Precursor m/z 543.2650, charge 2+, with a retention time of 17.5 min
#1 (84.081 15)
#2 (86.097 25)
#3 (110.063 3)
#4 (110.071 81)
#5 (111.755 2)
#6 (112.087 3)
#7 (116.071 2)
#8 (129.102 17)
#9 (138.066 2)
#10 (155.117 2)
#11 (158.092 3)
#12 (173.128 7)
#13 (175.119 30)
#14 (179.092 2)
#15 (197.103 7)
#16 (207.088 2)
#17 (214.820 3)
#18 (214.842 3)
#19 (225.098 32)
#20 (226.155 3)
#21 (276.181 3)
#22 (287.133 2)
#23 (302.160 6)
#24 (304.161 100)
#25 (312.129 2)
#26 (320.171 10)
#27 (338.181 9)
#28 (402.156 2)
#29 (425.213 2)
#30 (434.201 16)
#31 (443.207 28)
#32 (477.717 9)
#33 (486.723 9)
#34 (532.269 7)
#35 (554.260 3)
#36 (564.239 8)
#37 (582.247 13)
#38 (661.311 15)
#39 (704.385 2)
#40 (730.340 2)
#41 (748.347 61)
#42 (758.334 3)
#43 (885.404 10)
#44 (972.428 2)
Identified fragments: y1 +R (175.119), y2 +E (304.161), y4 +LD (532.269), y5 +E (661.311), y6 +S (748.347), y7 +H (885.404), y7 2+ (443.207), y8 +S (972.428), y8 2+ (486.723), b3 +LSH (338.181), b4 +S (425.213), b5 +E (554.260), y1-NH3 (158.092), y2-NH3 (287.133), y3-NH3 (402.156), y6-H2O (730.340), y7-H2O 2+ (434.201), y8-H2O 2+ (477.717), b3-H2O (320.171), a2 (173.128), int SH-CO (197.103), int SH-H2O (207.088), int SH (225.098), int SHS (312.129), imm L/I (86.097), imm H (110.071), imm R-NH3 (112.087)
Matches:
- LSHSELDER	99%
Mods: none; Formula: C44H72N14O18; Theoretical neutral mass: 1084.5149 Da; Explained intensity: 84%; Backbone bonds with an ion: 7 of 8; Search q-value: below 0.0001; Protein match: RRM domain-containing protein (DPMN_042834, A0A9D4HZ43); Protein positions: 51-59; Species: Dreissena polymorpha; Residues whose order the peaks leave open: L6-D7

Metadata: Origin (species): Dreissena polymorpha. The sample was digested using trypsin. The mass spectrometer was Q Exactive HF.